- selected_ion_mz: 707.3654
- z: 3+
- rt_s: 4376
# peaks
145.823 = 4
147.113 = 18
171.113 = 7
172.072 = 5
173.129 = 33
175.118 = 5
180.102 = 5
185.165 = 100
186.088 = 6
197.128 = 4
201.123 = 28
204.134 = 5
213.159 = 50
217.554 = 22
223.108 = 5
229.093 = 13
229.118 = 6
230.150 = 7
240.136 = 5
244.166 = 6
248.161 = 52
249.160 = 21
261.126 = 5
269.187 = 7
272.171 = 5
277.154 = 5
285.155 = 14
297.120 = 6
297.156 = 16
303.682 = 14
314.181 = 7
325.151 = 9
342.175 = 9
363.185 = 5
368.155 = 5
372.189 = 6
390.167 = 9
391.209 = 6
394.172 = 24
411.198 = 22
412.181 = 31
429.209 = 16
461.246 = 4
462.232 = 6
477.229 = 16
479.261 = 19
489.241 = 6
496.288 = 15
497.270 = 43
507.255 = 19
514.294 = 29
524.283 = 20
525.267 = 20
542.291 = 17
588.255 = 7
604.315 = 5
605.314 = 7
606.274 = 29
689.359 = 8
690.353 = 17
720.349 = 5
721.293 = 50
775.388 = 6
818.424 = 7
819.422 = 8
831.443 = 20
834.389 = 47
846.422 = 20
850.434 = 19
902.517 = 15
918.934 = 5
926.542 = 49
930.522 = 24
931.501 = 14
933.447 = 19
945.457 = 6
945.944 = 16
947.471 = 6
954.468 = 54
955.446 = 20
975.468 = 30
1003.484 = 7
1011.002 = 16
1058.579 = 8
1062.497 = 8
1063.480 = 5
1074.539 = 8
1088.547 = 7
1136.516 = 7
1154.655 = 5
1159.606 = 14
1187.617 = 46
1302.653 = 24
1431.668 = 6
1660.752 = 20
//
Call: VLAYRPMVQEVLDENDTK
Confidence: 90%
Alternatives: nothing close
Mods: none; Calculated monoisotopic mass: 2119.0620 Da; Precursor error: +5.9 ppm; Share of listed intensity explained: 40%; Protein match: Lysozyme family protein (IGS65_002845, A0AAX1K456); Measured neutral mass: 2119.074 Da; Order taken from the database: Y4-M7
Fragment ions:
- y1+, 147.113
- a2+, 185.165
- b2+, 213.159
- y2-H2O+, 230.150
- y2+, 248.161
- y3+, 363.185
- AYR internal, 391.209
- y4+, 477.229
- y5-H2O+, 588.255
- y5+, 606.274
- y6+, 721.293
- b7+, 831.443
- y7+, 834.389
- y15++, 918.934
- b8+, 930.522
- y8+, 933.447
- y16-H2O++, 945.457
- y16-NH3++, 945.944
- y16++, 954.468
- y17++, 1011.002
- b9+, 1058.579
- y9+, 1062.497
- b10+, 1187.617

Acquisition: The analysed material came from Streptococcus mutans serotype C. Sample conditions: material: cytoplasmic membrane; medium: Terleckyj defined medium; genotype: wild type. Proteins were digested with trypsin. Instrument = Q Exactive HF.